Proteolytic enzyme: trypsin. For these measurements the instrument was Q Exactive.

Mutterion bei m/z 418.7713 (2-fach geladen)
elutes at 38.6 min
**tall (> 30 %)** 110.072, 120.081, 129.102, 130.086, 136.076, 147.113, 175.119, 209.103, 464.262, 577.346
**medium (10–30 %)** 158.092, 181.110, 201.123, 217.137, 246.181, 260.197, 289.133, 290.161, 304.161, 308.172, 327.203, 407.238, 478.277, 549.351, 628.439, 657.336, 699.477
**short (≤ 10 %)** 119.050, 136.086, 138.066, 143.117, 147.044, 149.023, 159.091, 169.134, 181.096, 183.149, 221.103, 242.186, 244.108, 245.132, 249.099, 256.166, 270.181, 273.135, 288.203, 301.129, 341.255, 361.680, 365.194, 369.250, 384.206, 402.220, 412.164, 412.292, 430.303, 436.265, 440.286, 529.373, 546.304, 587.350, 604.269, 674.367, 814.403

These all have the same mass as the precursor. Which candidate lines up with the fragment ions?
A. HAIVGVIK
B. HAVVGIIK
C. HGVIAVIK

Option B, HAVVGIIK.

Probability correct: 99%
Labelled peaks: 147.113 = y1; 260.197 = y2; 430.303 = y4; 529.373 = y5; 628.439 = y6; 699.477 = y7; 209.103 = b2; 308.172 = b3; 407.238 = b4; 464.262 = b5; 577.346 = b6; 129.102 = y1-H2O; 130.086 = y1-NH3; 242.186 = y2-H2O; 412.292 = y4-H2O; 290.161 = b3-H2O; 181.110 = a2; 436.265 = a5; 549.351 = a6; 256.166 = internal VVG; 270.181 = internal AVV; 327.203 = internal AVVG; 369.250 = internal VVGI; 110.072 = imm H